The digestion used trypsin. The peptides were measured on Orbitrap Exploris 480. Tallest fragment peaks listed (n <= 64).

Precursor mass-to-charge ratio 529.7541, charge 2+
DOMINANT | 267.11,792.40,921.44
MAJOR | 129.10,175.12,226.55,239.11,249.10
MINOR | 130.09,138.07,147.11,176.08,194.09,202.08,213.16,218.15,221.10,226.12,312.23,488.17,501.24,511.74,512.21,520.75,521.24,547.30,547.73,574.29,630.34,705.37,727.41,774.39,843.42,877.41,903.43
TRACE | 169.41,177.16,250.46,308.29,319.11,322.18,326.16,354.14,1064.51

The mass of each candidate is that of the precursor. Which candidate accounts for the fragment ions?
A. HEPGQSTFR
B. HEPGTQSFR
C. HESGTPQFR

C, that is, HESGTPQFR. Ion matches (b and y): 5 for A, 5 for B and 9 for C.

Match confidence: firm
Identified fragments:
mz,ion
175.12,y1
226.12,internal PQ
239.11,a2
249.10,b2-H2O
267.11,b2
322.18,y2
354.14,b3
512.21,b5
520.75,precursor-H2O^2
521.24,precursor-NH3^2
547.30,y4
705.37,y6
774.39,y7-H2O
792.40,y7
903.43,y8-H2O
921.44,y8